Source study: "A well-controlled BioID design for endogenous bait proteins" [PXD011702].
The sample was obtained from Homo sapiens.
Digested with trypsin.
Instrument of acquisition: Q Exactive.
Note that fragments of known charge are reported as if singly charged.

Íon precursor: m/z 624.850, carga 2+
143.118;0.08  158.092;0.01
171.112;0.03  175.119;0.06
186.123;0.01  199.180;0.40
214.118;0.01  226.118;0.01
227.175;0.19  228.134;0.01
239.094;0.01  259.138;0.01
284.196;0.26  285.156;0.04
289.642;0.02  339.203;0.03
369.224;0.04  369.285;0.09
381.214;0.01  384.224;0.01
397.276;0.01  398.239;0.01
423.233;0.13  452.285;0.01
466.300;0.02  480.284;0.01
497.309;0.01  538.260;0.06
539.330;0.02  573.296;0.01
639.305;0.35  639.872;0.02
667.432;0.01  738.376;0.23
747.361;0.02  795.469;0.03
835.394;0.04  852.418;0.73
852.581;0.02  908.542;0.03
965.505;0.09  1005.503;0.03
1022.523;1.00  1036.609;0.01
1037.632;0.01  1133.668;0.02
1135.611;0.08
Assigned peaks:
y1+ +R: 175.119
y7+: 852.418
y8+ +I: 965.505
y9+ +G: 1022.523
y10+ +L: 1135.611
b2+ +LL: 227.175
b3+ +G: 284.196
b4+ +I: 397.276
y1-NH3+: 158.092
y7-NH3+: 835.394
y9-NH3+: 1005.503
a2+: 199.180
a4+: 369.285
internal-LG-CO: 143.118
internal-LG: 171.112
Candidate sequences:
- LLGITKDSVM(+15.99)R [confident]
Modifications: oxidation on M10; Calculated monoisotopic mass: 1247.6908 Da; Bonds covered: 5 of 10; From protein: Talin-2 (TLN2, Q9Y4G6); Position in protein: 332-342; Organism: Homo sapiens; Neutral mass: 1247.685 Da